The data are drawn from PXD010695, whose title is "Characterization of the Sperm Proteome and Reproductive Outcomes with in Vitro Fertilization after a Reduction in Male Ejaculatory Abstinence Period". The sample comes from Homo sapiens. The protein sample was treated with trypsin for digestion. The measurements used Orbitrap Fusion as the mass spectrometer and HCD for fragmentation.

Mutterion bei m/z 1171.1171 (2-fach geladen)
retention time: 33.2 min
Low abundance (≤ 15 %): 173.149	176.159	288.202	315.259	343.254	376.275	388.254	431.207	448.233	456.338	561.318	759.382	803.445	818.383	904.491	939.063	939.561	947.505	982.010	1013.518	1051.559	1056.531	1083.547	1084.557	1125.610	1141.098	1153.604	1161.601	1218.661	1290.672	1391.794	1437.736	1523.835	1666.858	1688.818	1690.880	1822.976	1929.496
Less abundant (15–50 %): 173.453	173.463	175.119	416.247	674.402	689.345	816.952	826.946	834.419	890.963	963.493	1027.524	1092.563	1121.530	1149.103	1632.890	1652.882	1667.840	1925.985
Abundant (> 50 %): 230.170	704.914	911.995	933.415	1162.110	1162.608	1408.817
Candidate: (tmt)-WGTDEDK(tmt)FTEILC(cam)LR
Est. probability: 0.99
Also possible: nothing close
Mods: a TMT 6/10/11-plex tag on the N-terminus, a TMT 6/10/11-plex tag on K7 and carbamidomethylation on C13; Molecular formula: C99[13C]8H167N23[15N]2O31S; Precursor mass error: +0.3 ppm; Matched intensity: 65%; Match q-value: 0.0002; Protein match: Annexin A3 (ANXA3, P12429); Location: 190-204; Order not fixed by the main ion series: G2-D4
Peak labels:
175.119,y1
288.202,y2
448.233,y3
561.318,y4
674.402,y5
803.445,y6
904.491,y7
1051.559,y8
1408.817,y9
704.914,y9++
1523.835,y10
1652.882,y11
826.946,y11++
1925.985,y14
963.493,y14++
416.247,b1
689.345,b4
818.383,b5
933.415,b6
1290.672,b7
1437.736,b8
1667.840,b10
834.419,b10++
890.963,b11++
947.505,b12++
1027.524,b13++
431.207,y3-NH3
1391.794,y9-NH3
388.254,a1
1162.110,prec-H2O++
1162.608,prec-NH3++
230.170,whole tag